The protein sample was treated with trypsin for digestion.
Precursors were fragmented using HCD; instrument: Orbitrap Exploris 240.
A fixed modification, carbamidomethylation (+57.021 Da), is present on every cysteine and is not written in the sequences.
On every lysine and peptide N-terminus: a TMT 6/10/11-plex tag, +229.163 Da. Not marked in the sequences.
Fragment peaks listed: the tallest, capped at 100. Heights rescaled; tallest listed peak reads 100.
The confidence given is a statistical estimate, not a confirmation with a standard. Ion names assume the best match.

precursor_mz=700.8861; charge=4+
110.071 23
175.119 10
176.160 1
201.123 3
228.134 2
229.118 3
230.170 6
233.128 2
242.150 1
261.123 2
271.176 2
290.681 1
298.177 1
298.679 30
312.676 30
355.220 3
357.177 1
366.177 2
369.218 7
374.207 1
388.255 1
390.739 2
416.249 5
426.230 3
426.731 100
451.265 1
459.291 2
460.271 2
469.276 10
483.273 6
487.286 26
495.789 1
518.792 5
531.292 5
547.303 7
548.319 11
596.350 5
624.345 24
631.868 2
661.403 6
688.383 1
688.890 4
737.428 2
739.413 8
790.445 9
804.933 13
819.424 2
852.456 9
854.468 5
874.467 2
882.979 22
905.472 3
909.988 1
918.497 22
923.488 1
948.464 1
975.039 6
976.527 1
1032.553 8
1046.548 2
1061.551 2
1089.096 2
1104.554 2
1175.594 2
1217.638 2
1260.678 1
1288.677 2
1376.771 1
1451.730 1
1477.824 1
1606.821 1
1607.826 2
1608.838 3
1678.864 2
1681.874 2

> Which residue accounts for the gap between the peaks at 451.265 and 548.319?
Observed 97.054, residue mass 97.053, matched to proline (P).

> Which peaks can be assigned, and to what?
{"imm(H)": 110.071, "y1": 175.119, "internal LD-28": 201.123, "internal AGV": 228.134, "internal LD": 229.118, "whole tag": 230.170, "internal PY-28": 233.128, "internal IAG": 242.150, "internal PY": 261.123, "y2-17": 271.176, "b3^2": 312.676, "internal DIAG": 357.177, "internal HLD": 366.177, "b4^2": 369.218, "internal IPY": 374.207, "a1": 388.255, "b1": 416.249, "b5^2": 426.731, "y3": 451.265, "a2": 459.291, "b2-18": 469.276, "b6^2": 483.273, "b2": 487.286, "b7^2": 518.792, "y4-17": 531.292, "b8^2": 547.303, "y4": 548.319, "a3": 596.350, "b3": 624.345, "y8^2": 631.868, "y5": 661.403, "internal TNKD": 688.383, "y9^2": 688.890, "b4": 737.428, "y10^2": 739.413, "y6": 790.445, "y11^2": 804.933, "b5": 852.456, "y12^2": 854.468, "y13-17^2": 874.467, "y13^2": 882.979, "y7": 905.472, "y14-17^2": 909.988, "y14^2": 918.497, "y15^2": 975.039, "y16^2": 1032.553, "b15-18^2": 1061.551, "y17^2": 1089.096, "y9": 1376.771, "y10": 1477.824}

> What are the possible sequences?
WAHLDIAGVMTNKDEIPYLR
Confidence: firm, 99%
Close rivals: none close

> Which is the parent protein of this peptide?
Cytosol aminopeptidase (Lap3, Q9CPY7), residues 477 to 496.

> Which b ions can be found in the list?
b1, b2, b3, b4, b5, b6, b7 and b8.

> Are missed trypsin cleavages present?
1 missed, following K13.